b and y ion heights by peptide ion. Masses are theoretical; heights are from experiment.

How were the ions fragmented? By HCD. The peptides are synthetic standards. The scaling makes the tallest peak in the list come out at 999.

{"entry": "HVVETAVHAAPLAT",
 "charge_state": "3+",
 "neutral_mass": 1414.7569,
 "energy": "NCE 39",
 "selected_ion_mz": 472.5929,
 "mz_array": [120.07, 191.10, 237.13, 336.20, 437.23, 465.25, 472.75, 508.27, 556.80, 566.29, 637.33, 736.40, 873.46, 944.49, 1015.53],
 "intensity_array": [789, 130, 619, 110, 999, 70, 609, 360, 20, 50, 340, 430, 20, 20, 20],
 "assignment": ["y1", "y2", "b2", "b3", "b8(2+)", "b4", "b9(2+)", "b10(2+)", "b11(2+)", "b5", "b6", "b7", "b8", "b9", "b10"]}

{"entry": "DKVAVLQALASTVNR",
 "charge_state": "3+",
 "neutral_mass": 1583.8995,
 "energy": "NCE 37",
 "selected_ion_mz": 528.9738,
 "mz_array": [175.12, 244.13, 289.16, 313.70, 343.20, 377.73, 388.23, 413.25, 414.23, 489.28, 513.30, 576.31, 626.39, 647.35, 754.45, 760.43, 825.48, 831.47, 938.57, 959.53],
 "intensity_array": [150, 60, 80, 70, 60, 110, 150, 50, 120, 200, 400, 779, 250, 999, 150, 300, 240, 250, 20, 30],
 "assignment": ["y1", "b2", "y2", "b6(2+)", "b3", "b7(2+)", "y3", "b8(2+)", "b4", "y4", "b5", "y5", "b6", "y6", "b7", "y7", "b8", "y8", "b9", "y9"]}

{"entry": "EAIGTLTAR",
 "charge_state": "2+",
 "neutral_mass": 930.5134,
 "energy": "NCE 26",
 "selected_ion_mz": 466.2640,
 "mz_array": [175.12, 201.09, 246.16, 314.17, 347.20, 366.22, 460.29, 561.34, 618.36, 731.44, 802.48],
 "intensity_array": [30, 240, 40, 30, 190, 60, 250, 200, 999, 300, 20],
 "assignment": ["y1", "b2", "y2", "b3", "y3", "y7(2+)", "y4", "y5", "y6", "y7", "y8"]}

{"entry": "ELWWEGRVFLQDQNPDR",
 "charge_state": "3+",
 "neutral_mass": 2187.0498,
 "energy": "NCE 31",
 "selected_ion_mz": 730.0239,
 "mz_array": [175.12, 243.13, 387.20, 429.21, 436.70, 501.24, 615.29, 629.30, 694.36, 722.87, 744.34, 787.39, 872.39, 880.43, 901.44, 957.46, 973.47, 985.47, 1056.53, 1132.54, 1203.59, 1231.61, 1316.68],
 "intensity_array": [200, 110, 160, 80, 10, 110, 20, 300, 20, 480, 230, 619, 240, 999, 20, 10, 539, 80, 30, 60, 30, 20, 20],
 "assignment": ["y1", "b2", "y3", "b3", "y7(2+)", "y4", "b4", "y5", "y11(2+)", "b11(2+)", "b5", "y13(2+)", "y7", "y14(2+)", "b14(2+)", "b7", "y15(2+)", "y8", "b8", "y9", "b9", "y10", "b10"]}

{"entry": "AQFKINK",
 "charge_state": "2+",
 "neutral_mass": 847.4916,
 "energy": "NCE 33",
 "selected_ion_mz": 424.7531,
 "mz_array": [147.11, 200.10, 261.16, 325.21, 347.17, 374.24, 502.33, 588.35, 649.40, 702.39, 777.46],
 "intensity_array": [639, 829, 909, 40, 90, 739, 370, 110, 999, 40, 50],
 "assignment": ["y1", "b2", "y2", "y5(2+)", "b3", "y3", "y4", "b5", "y5", "b6", "y6"]}

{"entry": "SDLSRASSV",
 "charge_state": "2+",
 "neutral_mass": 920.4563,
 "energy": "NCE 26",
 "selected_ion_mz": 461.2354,
 "mz_array": [118.09, 203.07, 205.12, 292.15, 315.66, 316.15, 359.18, 360.21, 402.70, 403.18, 519.29, 559.28, 606.32, 630.32, 717.35, 719.40, 804.38, 834.43],
 "intensity_array": [230, 529, 340, 30, 10, 90, 30, 200, 30, 30, 140, 80, 989, 120, 360, 999, 340, 130],
 "assignment": ["y1", "b2", "y2", "y3", "b6(2+)", "b3", "b7(2+)", "y7(2+)", "b8(2+)", "b4", "y5", "b5", "y6", "b6", "b7", "y7", "b8", "y8"]}

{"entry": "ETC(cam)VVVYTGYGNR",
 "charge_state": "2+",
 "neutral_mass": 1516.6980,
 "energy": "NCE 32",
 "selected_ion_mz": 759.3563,
 "mz_array": [175.12, 231.10, 289.16, 346.18, 391.13, 490.20, 509.25, 566.27, 589.27, 667.32, 688.33, 830.38, 929.45, 1028.52, 1127.58, 1287.61],
 "intensity_array": [80, 50, 20, 80, 300, 200, 60, 280, 100, 380, 20, 879, 999, 879, 200, 80],
 "assignment": ["y1", "b2", "y2", "y3", "b3", "b4", "y4", "y5", "b5", "y6", "b6", "y7", "y8", "y9", "y10", "y11"]}

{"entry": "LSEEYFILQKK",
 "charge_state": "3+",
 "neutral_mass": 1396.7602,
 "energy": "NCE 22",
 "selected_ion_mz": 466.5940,
 "mz_array": [147.11, 201.12, 258.68, 275.21, 315.22, 403.27, 470.29, 516.35, 534.81, 599.33, 622.27, 629.43, 642.85, 769.34, 776.50, 939.57],
 "intensity_array": [10, 140, 10, 10, 20, 20, 40, 70, 70, 420, 10, 40, 999, 20, 20, 10],
 "assignment": ["y1", "b2", "y4(2+)", "y2", "y5(2+)", "y3", "y7(2+)", "y4", "y8(2+)", "y9(2+)", "b5", "y5", "y10(2+)", "b6", "y6", "y7"]}

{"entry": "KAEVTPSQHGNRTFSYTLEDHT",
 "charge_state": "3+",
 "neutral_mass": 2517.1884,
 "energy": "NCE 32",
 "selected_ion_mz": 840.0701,
 "mz_array": [200.14, 257.12, 329.18, 372.15, 428.25, 501.19, 529.30, 614.28, 653.34, 715.33, 770.85, 777.39, 820.91, 839.38, 841.44, 878.39, 902.44, 946.93, 952.97, 995.46, 1045.98, 1074.03, 1095.51, 1131.54, 1160.04, 1195.55],
 "intensity_array": [269, 741, 326, 337, 348, 157, 337, 90, 34, 123, 101, 45, 45, 101, 67, 56, 56, 67, 112, 999, 550, 146, 258, 382, 191, 326],
 "assignment": ["b2", "y2", "b3", "y3", "b4", "y4", "b5", "y5", "b12(2+)", "y6", "y13(2+)", "b14(2+)", "b15(2+)", "y14(2+)", "b8", "y7", "b16(2+)", "y16(2+)", "b17(2+)", "y17(2+)", "y18(2+)", "b19(2+)", "y19(2+)", "b20(2+)", "y20(2+)", "y21(2+)"]}

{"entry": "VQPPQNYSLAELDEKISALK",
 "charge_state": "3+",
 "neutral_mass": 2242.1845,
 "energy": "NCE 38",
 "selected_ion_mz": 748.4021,
 "mz_array": [147.11, 228.13, 260.20, 330.23, 331.23, 394.75, 418.27, 452.26, 508.80, 531.35, 659.45, 788.49, 903.51, 960.01, 1008.54, 1016.60, 1145.64, 1216.68, 1329.76, 1416.79],
 "intensity_array": [579, 999, 310, 40, 220, 40, 859, 30, 160, 450, 330, 380, 629, 140, 470, 330, 280, 220, 50, 130],
 "assignment": ["y1", "b2", "y2", "y6(2+)", "y3", "y7(2+)", "y4", "y8(2+)", "y9(2+)", "y5", "y6", "y7", "y8", "y17(2+)", "y18(2+)", "y9", "y10", "y11", "y12", "y13"]}

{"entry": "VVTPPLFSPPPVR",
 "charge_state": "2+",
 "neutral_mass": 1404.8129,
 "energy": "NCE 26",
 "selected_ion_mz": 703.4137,
 "mz_array": [199.14, 300.19, 505.30, 553.82, 565.35, 604.35, 652.38, 754.45, 799.45, 912.53, 1009.58, 1106.64, 1207.68],
 "intensity_array": [60, 40, 50, 999, 70, 150, 60, 10, 40, 10, 90, 100, 30],
 "assignment": ["b2", "b3", "y9(2+)", "y10(2+)", "y5", "y11(2+)", "y6", "b7", "y7", "y8", "y9", "y10", "y11"]}

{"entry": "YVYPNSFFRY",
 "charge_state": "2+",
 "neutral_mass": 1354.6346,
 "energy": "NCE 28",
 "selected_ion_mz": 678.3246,
 "mz_array": [263.14, 338.18, 426.20, 465.73, 485.25, 547.26, 632.32, 719.35, 833.39, 930.45, 1093.51, 1192.58],
 "intensity_array": [500, 10, 80, 360, 30, 559, 30, 60, 110, 999, 420, 30],
 "assignment": ["b2", "y2", "b3", "y7(2+)", "y3", "y8(2+)", "y4", "y5", "y6", "y7", "y8", "y9"]}

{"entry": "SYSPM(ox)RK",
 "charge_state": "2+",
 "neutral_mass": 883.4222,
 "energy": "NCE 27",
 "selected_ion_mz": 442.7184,
 "mz_array": [147.11, 251.10, 274.15, 303.21, 317.67, 338.13, 399.20, 450.25, 547.30, 634.33, 738.32, 797.40],
 "intensity_array": [70, 609, 140, 20, 789, 210, 160, 20, 709, 999, 20, 30],
 "assignment": ["y1", "b2", "y4(2+)", "y2", "y5(2+)", "b3", "y6(2+)", "y3", "y4", "y5", "b6", "y6"]}

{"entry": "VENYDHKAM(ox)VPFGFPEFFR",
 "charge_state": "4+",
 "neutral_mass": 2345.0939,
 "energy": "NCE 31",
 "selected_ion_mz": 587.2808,
 "mz_array": [175.12, 229.12, 322.19, 343.16, 348.18, 421.71, 434.20, 469.26, 552.74, 598.30, 602.28, 621.25, 695.35, 724.34, 730.86, 752.85, 758.31, 826.38, 899.44, 1104.48, 1203.55],
 "intensity_array": [80, 120, 60, 70, 919, 20, 20, 410, 10, 460, 70, 20, 999, 10, 30, 220, 20, 80, 40, 20, 30],
 "assignment": ["y1", "b2", "y2", "b3", "y5(2+)", "y6(2+)", "b11(3+)", "y3", "b9(2+)", "y4", "b10(2+)", "b5", "y5", "b12(2+)", "y12(2+)", "b13(2+)", "b6", "b14(2+)", "y7", "b9", "b10"]}